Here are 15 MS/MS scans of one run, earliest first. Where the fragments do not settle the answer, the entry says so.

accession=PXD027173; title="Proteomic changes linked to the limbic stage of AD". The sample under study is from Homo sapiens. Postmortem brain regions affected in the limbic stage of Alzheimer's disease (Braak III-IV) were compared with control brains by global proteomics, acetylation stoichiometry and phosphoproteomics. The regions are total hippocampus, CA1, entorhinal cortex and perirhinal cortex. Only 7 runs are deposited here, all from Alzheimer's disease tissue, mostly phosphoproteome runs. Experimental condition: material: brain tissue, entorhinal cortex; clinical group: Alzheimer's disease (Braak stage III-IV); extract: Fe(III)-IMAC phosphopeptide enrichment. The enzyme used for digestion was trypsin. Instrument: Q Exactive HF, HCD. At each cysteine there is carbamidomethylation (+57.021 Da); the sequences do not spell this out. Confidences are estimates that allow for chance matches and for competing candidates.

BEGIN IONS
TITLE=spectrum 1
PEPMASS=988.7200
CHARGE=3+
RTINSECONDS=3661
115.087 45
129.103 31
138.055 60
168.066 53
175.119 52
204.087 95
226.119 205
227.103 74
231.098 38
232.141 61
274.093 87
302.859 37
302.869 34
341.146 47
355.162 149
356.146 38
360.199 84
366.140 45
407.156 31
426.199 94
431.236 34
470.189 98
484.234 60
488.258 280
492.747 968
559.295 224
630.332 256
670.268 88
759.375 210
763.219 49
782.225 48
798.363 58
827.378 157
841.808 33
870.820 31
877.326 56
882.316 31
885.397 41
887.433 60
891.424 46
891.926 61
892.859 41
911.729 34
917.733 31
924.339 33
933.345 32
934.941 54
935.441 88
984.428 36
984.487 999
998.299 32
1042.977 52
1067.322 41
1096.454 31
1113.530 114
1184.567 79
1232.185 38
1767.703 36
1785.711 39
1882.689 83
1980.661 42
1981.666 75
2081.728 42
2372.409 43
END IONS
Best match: (+42.01)-T(+79.97)TES(+79.97)GSDSESKPDQEAEPQEAAGAQGR
How sure: unlikely, 25%
Next best: (+42.01)-TT(+79.97)ES(+79.97)GSDSESKPDQEAEPQEAAGAQGR (unlikely, 20%); (+42.01)-T(+79.97)TESGS(+79.97)DSESKPDQEAEPQEAAGAQGR (unlikely, 20%); (+42.01)-TT(+79.97)ESGS(+79.97)DSESKPDQEAEPQEAAGAQGR (unlikely, 20%)
These differ only in where the modification sits.
Fragment matches for the first candidate:
175.119  y1
232.141  y2
360.199  y3
431.236  y4
488.258  y5
559.295  y6
630.332  y7
759.375  y8
887.433  y9
984.487  y10
492.747  y10²⁺
1113.530  y11
1184.567  y12
827.378  y16²⁺
891.424  y17²⁺
934.941  y18²⁺
1042.977  y20²⁺
1980.661  b17
484.234  y10-NH3²⁺
227.103  b2-H3PO4
356.146  b3-H3PO4
782.225  b7-H3PO4
998.299  b9-H3PO4
841.808  b15-H3PO4²⁺
877.326  b16-H3PO4²⁺
1882.689  b17-H3PO4
226.119  int. PQ
231.098  int. TE
341.146  int. PDQ
355.162  int. EPQ
426.199  int. AEPQ
470.189  int. PDQE
670.268  int. PDQEAE
891.926  y17²⁺+i
935.441  y18²⁺+i
1981.666  b17+i

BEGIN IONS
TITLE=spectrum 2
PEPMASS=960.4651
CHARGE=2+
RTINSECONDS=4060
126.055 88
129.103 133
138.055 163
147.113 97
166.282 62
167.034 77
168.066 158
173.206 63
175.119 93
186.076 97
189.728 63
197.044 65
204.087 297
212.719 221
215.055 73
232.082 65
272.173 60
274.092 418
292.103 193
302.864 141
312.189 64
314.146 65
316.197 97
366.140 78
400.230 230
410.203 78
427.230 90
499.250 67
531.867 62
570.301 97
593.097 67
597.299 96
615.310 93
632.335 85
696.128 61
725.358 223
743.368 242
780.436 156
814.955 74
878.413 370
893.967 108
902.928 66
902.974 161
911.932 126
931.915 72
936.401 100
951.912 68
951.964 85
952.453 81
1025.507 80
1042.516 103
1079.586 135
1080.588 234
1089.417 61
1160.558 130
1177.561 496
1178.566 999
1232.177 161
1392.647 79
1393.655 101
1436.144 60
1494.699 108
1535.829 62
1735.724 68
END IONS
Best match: LAGGQTSQPTTPLTS(+79.97)PQR
How sure: likely, 80%
Next best: LAGGQTSQPTTPLT(+79.97)SPQR (unlikely, 5%)
These differ only in where the modification sits.
Fragment matches for the first candidate:
175.119  y1
400.230  y3
878.413  y7
1177.561  y10
1392.647  y12
427.230  b5
615.310  b7
743.368  b8
1042.516  b11
570.301  y5-H3PO4
780.436  y7-H3PO4
1079.586  y10-H3PO4
410.203  b5-NH3
597.299  b7-H2O
725.358  b8-H2O
314.146  int. AGGQ
1393.655  y12+i

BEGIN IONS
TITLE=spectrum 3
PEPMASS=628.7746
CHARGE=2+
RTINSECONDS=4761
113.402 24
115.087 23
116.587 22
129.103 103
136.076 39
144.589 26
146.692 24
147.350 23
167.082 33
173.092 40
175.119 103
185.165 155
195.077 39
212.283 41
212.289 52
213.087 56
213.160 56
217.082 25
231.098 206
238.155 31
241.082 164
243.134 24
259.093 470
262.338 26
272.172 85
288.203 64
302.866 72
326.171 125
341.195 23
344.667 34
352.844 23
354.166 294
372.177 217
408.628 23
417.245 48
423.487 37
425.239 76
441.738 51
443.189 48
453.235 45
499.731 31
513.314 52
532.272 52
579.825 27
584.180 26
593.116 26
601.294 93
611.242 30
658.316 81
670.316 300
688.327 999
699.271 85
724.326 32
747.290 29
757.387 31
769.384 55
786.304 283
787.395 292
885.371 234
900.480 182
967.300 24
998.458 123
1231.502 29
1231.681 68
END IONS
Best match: EELVSS(+79.97)DELR
How sure: confident, 99%
Fragment matches:
175.119  y1
288.203  y2
417.245  y3
532.272  y4
699.271  y5
786.304  y6
885.371  y7
443.189  y7²⁺
998.458  y8
499.731  y8²⁺
259.093  b2
372.177  b3
601.294  y5-H3PO4
688.327  y6-H3PO4
344.667  y6-H3PO4²⁺
787.395  y7-H3PO4
900.480  y8-H3PO4
241.082  b2-H2O
354.166  b3-H2O
453.235  b4-H2O
231.098  a2
185.165  int. LV-CO
213.160  int. LV
243.134  int. EL

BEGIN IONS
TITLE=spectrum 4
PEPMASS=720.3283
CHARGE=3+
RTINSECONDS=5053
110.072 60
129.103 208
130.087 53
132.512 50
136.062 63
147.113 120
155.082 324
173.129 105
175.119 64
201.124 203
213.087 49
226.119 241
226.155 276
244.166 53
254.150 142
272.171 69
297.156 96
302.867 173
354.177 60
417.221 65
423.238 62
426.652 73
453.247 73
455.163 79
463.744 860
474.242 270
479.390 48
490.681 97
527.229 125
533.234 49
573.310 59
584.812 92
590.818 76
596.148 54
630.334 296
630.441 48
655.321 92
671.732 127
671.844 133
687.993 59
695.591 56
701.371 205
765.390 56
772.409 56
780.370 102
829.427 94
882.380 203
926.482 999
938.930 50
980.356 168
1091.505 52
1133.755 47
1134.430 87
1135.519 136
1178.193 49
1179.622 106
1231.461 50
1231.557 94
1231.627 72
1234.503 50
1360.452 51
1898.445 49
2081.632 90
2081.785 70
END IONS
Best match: QSGT(+79.97)PPGM(+15.99)GAPGVPGAAGVGGAGGR
How sure: likely, 75%
Next best: QS(+79.97)GTPPGM(+15.99)GAPGVPGAAGVGGAGGR (unlikely, 15%)
These differ only in where the modification sits.
Fragment matches for the first candidate:
175.119  y1
417.221  y5
474.242  y6
573.310  y7
630.334  y8
701.371  y9
772.409  y10
829.427  y11
926.482  y12
463.744  y12²⁺
1179.622  y15
980.356  b10
1134.430  b12
882.380  b10-H3PO4
1135.519  b13-H3PO4
155.082  int. PG
226.119  int. GAP
254.150  int. PGV
297.156  int. PGAA
354.177  int. PGAAG
453.247  int. PGAAGV
527.229  int. PPGM(+15.99)GA

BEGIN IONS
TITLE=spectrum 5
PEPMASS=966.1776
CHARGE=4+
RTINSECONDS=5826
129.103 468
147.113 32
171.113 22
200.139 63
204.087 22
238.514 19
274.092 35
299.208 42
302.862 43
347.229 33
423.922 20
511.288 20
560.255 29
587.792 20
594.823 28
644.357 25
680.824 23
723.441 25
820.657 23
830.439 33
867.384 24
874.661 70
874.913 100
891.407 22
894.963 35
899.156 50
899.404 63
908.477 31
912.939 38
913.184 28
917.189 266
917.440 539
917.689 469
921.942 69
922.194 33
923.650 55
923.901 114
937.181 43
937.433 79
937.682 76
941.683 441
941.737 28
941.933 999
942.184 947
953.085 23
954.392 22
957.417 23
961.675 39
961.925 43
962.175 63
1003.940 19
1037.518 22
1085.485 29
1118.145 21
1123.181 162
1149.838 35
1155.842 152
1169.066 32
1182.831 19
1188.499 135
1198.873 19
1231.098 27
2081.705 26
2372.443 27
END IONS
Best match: VAKPDLVHQEAVDKEESYES(+79.97)S(+79.97)GEHESLTMESLK
How sure: unlikely, 20%
Next best: VAKPDLVHQEAVDKEES(+79.97)YES(+79.97)SGEHESLTMESLK (unlikely, 20%); VAKPDLVHQEAVDKEES(+79.97)YESS(+79.97)GEHESLTMESLK (unlikely, 20%); VAKPDLVHQEAVDKEESY(+79.97)ES(+79.97)SGEHESLTMESLK (unlikely, 10%)
These differ only in where the modification sits.
Fragment matches for the first candidate:
147.113  y1
347.229  y3
908.477  y8
1037.518  y9
587.792  y10²⁺
680.824  y12²⁺
820.657  y20³⁺
1188.499  y30³⁺
923.650  y31⁴⁺
171.113  b2
299.208  b3
511.288  b5
723.441  b7
594.823  b11²⁺
644.357  b12²⁺
830.439  b15²⁺
894.963  b16²⁺
129.103  y1-H2O
941.683  parent-H3PO4⁴⁺
961.675  parent-H2O⁴⁺
961.925  parent-NH3⁴⁺
923.901  y31⁴⁺+i
941.933  parent-H3PO4⁴⁺+i
942.184  parent-H3PO4⁴⁺+2i
962.175  parent-NH3⁴⁺+i

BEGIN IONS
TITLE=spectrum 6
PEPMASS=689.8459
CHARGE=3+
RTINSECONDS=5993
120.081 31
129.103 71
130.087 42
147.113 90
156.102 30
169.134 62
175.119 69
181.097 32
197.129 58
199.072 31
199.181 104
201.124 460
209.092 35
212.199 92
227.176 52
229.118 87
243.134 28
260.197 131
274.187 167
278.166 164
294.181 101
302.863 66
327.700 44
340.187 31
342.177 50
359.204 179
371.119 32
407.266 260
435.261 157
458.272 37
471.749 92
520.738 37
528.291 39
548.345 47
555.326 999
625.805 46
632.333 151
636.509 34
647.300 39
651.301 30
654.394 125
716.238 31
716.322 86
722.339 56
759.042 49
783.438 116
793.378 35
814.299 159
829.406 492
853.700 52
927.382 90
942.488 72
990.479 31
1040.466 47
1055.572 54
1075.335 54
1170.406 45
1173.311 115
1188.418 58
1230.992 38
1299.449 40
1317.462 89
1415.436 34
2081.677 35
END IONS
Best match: no peptide assigned

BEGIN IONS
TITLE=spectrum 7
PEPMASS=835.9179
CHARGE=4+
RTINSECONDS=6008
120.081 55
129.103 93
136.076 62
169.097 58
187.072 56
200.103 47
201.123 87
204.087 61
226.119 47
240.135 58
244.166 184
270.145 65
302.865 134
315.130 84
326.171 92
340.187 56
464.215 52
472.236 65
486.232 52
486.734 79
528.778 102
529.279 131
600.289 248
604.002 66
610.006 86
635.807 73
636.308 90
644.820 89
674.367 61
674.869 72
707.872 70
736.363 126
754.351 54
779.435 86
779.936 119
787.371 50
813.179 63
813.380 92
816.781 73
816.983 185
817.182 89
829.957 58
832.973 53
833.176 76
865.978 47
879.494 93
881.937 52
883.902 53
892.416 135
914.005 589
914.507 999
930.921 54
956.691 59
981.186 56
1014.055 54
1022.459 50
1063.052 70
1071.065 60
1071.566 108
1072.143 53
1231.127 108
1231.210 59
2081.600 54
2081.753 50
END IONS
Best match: TPGPPSAQSS(+79.97)PIDAQPATPLPQKDPAQPLEPK
How sure: likely, 65%
Next best: TPGPPSAQS(+79.97)SPIDAQPATPLPQKDPAQPLEPK (unlikely, 20%)
These differ only in where the modification sits.
Fragment matches for the first candidate:
244.166  y2
879.494  y8
674.367  y12²⁺
779.435  y14²⁺
829.957  y15²⁺
914.005  y17²⁺
1071.065  y20²⁺
736.363  b8
129.103  y1-H2O
892.416  b10-H3PO4
1231.127  b25-H3PO4²⁺
270.145  int. PAT
315.130  int. DAQ
326.171  int. PID
340.187  int. PLE
674.869  y12²⁺+i
779.936  y14²⁺+i
914.507  y17²⁺+i
1071.566  y20²⁺+i

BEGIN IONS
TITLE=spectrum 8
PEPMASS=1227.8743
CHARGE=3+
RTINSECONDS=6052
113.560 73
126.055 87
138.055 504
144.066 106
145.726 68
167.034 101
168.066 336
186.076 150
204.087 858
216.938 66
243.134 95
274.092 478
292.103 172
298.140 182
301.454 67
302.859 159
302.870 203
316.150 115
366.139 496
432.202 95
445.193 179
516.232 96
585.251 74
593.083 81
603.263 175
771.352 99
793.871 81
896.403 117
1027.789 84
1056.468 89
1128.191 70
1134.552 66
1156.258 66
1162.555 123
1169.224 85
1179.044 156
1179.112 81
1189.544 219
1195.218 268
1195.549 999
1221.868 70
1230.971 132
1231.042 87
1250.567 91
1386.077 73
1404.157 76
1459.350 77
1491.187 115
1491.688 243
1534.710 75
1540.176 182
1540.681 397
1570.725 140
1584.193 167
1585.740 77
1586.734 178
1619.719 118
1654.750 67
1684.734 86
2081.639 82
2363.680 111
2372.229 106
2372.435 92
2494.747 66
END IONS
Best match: DSLEASPVLEDNSSHKT(+79.97)PDSLEPSPLKES(+79.97)PCR
How sure: unlikely, 25%
Next best: DSLEASPVLEDNSSHKT(+79.97)PDSLEPS(+79.97)PLKESPCR (unlikely, 10%); DSLEASPVLEDNSS(+79.97)HKTPDSLEPSPLKES(+79.97)PCR (unlikely, 10%); DSLEASPVLEDNS(+79.97)SHKTPDSLEPSPLKES(+79.97)PCR (unlikely, 5%)
These differ only in where the modification sits.
Fragment matches for the first candidate:
432.202  y3
1250.567  y10
896.403  y15²⁺
1540.176  y26²⁺
316.150  b3
445.193  b4
516.232  b5
603.263  b6
1491.187  y26-H3PO4²⁺
1534.710  y27-H3PO4²⁺
298.140  b3-H2O
585.251  b6-H2O
1195.218  parent-H3PO4³⁺
1221.868  parent-H2O³⁺
1195.549  parent-H3PO4³⁺+i
1491.688  y26-H3PO4²⁺+i
1540.681  y26²⁺+i

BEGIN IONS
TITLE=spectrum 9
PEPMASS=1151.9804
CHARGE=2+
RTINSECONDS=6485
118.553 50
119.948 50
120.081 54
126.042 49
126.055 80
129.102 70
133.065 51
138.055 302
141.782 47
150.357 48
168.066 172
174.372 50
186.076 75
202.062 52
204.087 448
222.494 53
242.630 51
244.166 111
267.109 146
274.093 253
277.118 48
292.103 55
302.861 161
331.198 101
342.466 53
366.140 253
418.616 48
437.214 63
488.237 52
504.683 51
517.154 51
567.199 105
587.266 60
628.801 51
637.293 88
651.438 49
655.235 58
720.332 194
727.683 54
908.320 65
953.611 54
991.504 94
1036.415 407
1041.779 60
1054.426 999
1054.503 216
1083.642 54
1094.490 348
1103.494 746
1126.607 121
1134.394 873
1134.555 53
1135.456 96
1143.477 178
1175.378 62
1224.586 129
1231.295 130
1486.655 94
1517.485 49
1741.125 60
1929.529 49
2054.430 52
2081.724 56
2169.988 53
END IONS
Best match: HEGLAET(+79.97)PETS(+79.97)PESLSFSPK
How sure: possible, 45%
Next best: HEGLAETPET(+79.97)S(+79.97)PESLSFSPK (unlikely, 20%); HEGLAET(+79.97)PET(+79.97)SPESLSFSPK (unlikely, 15%)
These differ only in where the modification sits.
Fragment matches for the first candidate:
244.166  y2
331.198  y3
991.504  y9
267.109  b2
437.214  b4
637.293  b6
129.102  y1-H2O
720.332  b7-H3PO4
1143.477  parent-NH3²⁺
120.081  immonium F

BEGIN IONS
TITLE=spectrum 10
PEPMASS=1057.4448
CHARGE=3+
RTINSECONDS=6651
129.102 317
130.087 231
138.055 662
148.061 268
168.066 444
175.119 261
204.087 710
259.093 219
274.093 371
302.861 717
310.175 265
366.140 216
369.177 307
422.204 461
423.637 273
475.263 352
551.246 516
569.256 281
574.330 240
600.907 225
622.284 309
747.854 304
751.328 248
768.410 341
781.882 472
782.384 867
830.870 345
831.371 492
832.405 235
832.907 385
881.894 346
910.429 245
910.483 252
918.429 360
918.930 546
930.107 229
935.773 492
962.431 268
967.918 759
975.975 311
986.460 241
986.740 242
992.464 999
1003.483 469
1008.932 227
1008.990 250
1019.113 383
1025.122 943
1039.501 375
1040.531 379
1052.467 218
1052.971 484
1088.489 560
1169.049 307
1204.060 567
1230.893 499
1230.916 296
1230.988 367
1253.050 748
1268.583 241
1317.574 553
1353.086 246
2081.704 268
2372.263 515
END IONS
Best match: S(+79.97)TPTAEAEEAGIGDTPS(+79.97)LEDEAAGHVTQAR
How sure: possible, 45%
Next best: ST(+79.97)PTAEAEEAGIGDTPS(+79.97)LEDEAAGHVTQAR (unlikely, 35%); STPT(+79.97)AEAEEAGIGDTPS(+79.97)LEDEAAGHVTQAR (unlikely, 10%)
These differ only in where the modification sits.
Fragment matches for the first candidate:
175.119  y1
475.263  y4
574.330  y5
768.410  y7
910.483  y9
830.870  y15²⁺
1052.467  y20²⁺
781.882  y15-H3PO4²⁺
832.405  y16-H3PO4²⁺
918.429  y18-H3PO4²⁺
1003.483  y20-H3PO4²⁺
369.177  b4-H3PO4
569.256  b6-H3PO4
782.384  y15-H3PO4²⁺+i
831.371  y15²⁺+i
832.907  y16-H3PO4²⁺+i
918.930  y18-H3PO4²⁺+i
1052.971  y20²⁺+i

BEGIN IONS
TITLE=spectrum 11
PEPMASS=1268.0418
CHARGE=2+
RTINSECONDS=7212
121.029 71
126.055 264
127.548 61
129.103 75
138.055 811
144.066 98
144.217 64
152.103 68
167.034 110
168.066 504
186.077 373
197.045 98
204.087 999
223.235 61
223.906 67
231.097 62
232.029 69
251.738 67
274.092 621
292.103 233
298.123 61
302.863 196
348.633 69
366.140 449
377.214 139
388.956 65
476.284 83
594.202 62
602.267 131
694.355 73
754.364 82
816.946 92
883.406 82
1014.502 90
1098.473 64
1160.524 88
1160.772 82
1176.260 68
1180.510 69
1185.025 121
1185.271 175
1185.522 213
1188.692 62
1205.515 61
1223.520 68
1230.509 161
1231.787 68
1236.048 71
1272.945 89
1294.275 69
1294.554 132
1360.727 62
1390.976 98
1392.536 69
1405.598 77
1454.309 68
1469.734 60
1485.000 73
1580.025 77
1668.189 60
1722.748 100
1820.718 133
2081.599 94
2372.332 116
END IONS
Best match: ELTEELGELEASS(+79.97)DEEAM(+15.99)VTTR
How sure: possible, 60%
Next best: ELTEELGELEAS(+79.97)SDEEAM(+15.99)VTTR (unlikely, 30%)
These differ only in where the modification sits.
Fragment matches for the first candidate:
377.214  y3
476.284  y4
694.355  y6
1392.536  y12
1820.718  y16
602.267  b5
1014.502  b9
1223.520  y11-H3PO4
1294.554  y12-H3PO4
1722.748  y16-H3PO4
754.364  b7-H2O
883.406  b8-H2O
1236.048  parent-CH4SO²⁺

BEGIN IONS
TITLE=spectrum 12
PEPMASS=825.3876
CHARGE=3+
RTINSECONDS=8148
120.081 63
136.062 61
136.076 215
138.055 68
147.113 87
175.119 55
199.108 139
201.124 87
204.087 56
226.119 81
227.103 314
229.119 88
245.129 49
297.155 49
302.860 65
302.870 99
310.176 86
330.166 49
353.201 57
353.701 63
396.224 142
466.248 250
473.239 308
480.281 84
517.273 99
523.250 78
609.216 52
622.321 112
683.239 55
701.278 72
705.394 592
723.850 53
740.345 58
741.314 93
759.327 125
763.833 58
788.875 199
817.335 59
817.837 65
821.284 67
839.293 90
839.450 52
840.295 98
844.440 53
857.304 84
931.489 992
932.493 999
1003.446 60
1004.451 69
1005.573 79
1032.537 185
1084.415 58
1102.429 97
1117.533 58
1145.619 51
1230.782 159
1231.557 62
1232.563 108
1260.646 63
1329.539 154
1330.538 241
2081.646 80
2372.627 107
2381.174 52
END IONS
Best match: ISGGS(+79.97)GSGSSPFLDLTPEPGAAVYK
How sure: possible, 40%
Next best: ISGGSGS(+79.97)GSSPFLDLTPEPGAAVYK (unlikely, 30%); IS(+79.97)GGSGSGSSPFLDLTPEPGAAVYK (unlikely, 15%); ISGGSGSGSS(+79.97)PFLDLTPEPGAAVYK (unlikely, 10%)
These differ only in where the modification sits.
Fragment matches for the first candidate:
147.113  y1
310.176  y2
480.281  y4
705.394  y7
353.201  y7²⁺
931.489  y9
466.248  y9²⁺
1032.537  y10
1145.619  y11
1260.646  y12
201.124  b2
683.239  b8
857.304  b10
1329.539  b14
844.440  y16-NH3²⁺
297.155  b4-H2O
759.327  b10-H3PO4
839.293  b10-H2O
1003.446  b12-H3PO4
1231.557  b14-H3PO4
199.108  int. TP
226.119  int. PGA
227.103  int. PE
229.119  int. LD
245.129  int. PF
330.166  int. DLT
396.224  int. PGAAV
473.239  int. PFLD
523.250  int. PEPGAA
120.081  immonium F
136.076  immonium Y
932.493  y9+i
1004.451  b12-H3PO4+i
1330.538  b14+i

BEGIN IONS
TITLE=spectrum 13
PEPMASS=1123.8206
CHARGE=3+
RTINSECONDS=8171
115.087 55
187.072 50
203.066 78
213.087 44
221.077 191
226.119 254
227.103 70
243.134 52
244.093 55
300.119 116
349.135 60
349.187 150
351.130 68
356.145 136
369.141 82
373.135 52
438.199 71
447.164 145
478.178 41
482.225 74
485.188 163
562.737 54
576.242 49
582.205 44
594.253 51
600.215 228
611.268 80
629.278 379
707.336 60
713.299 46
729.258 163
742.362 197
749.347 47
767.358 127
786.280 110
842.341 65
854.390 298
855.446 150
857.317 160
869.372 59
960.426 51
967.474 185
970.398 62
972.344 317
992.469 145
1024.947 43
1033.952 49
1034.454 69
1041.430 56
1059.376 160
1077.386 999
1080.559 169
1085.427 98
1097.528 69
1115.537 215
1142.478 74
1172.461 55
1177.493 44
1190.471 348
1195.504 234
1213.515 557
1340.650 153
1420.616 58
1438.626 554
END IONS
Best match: APPT(+79.97)PPPSTDTAPQPDSSLEILPEEEDEGADS
How sure: probable, 85%
Fragment matches:
221.077  y2
349.135  y4
478.178  y5
1077.386  y10
1190.471  y11
447.164  b4
1041.430  b10
1142.478  b11
1213.515  b12
1438.626  b14
203.066  y2-H2O
1059.376  y10-H2O
1172.461  y11-H2O
349.187  b4-H3PO4
1115.537  b12-H3PO4
1195.504  b12-H2O
1340.650  b14-H3PO4
1420.616  b14-H2O
187.072  int. EG
213.087  int. PD
226.119  int. PQ
227.103  int. PE
243.134  int. LE
244.093  int. GAD
300.119  int. PDS
356.145  int. PEE
373.135  int. DEGA
438.199  int. PQPD
485.188  int. PEEE
600.215  int. PEEED
629.278  int. PDSSLE
729.258  int. PEEEDE

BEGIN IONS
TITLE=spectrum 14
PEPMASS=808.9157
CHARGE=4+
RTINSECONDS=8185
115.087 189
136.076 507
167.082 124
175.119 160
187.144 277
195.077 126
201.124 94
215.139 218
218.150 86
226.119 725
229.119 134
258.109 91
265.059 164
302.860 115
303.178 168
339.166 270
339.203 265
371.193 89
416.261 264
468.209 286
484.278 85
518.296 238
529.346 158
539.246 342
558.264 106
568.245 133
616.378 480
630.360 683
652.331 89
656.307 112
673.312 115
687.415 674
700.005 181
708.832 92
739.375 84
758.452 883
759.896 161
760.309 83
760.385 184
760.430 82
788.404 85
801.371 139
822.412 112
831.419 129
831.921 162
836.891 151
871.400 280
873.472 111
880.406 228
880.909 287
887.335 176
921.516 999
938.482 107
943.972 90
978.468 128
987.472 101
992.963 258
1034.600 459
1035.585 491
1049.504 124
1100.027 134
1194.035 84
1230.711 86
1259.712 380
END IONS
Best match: TLPS(+79.97)PPPEEAHLPLAGQASPQLYAASLLQR
How sure: likely, 75%
Next best: TLPSPPPEEAHLPLAGQAS(+79.97)PQLYAASLLQR (unlikely, 10%)
These differ only in where the modification sits.
Fragment matches for the first candidate:
175.119  y1
303.178  y2
416.261  y3
529.346  y4
616.378  y5
687.415  y6
758.452  y7
921.516  y8
1034.600  y9
1259.712  y11
630.360  y11²⁺
215.139  b2
987.472  b19²⁺
1100.027  b21²⁺
938.482  b19-H3PO4²⁺
978.468  b19-H2O²⁺
187.144  a2
201.124  int. SL
226.119  int. PQ
265.059  int. PS(+79.97)
339.203  int. PQL
136.076  immonium Y

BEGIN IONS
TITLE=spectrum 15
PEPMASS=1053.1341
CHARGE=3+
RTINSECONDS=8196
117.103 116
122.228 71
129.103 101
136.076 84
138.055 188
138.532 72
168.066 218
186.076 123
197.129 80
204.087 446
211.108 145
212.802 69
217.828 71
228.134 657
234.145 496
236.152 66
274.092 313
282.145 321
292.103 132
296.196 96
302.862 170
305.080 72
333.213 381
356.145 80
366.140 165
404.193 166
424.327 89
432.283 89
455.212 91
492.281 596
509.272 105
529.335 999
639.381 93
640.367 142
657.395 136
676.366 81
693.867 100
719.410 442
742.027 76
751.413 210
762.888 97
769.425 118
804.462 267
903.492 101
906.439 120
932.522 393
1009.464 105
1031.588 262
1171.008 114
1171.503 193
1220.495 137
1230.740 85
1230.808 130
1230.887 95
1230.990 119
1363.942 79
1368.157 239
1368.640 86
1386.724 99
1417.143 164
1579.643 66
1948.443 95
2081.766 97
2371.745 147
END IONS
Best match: VQPPSPLPSSMDSNS(+79.97)S(+79.97)PEEVQFQPVVSK
How sure: unlikely, 30%
Next best: VQPPSPLPSSMDS(+79.97)NSS(+79.97)PEEVQFQPVVSK (unlikely, 20%); VQPPSPLPSS(+79.97)MDSNSS(+79.97)PEEVQFQPVVSK (unlikely, 15%); VQPPSPLPSSMDS(+79.97)NS(+79.97)SPEEVQFQPVVSK (unlikely, 5%)
These differ only in where the modification sits.
Fragment matches for the first candidate:
234.145  y2
333.213  y3
432.283  y4
529.335  y5
657.395  y6
804.462  y7
932.522  y8
1031.588  y9
1386.724  y12
693.867  y12²⁺
228.134  b2
509.272  b5
719.410  b7
903.492  b9
129.103  y1-H2O
639.381  y6-H2O
640.367  y6-NH3
1171.008  y21-H3PO4²⁺
211.108  b2-NH3
197.129  int. PV
282.145  int. PPS
296.196  int. PVV
356.145  int. PEE
404.193  int. QFQ
455.212  int. PEEV
492.281  int. PPSPL
1171.503  y21-H3PO4²⁺+i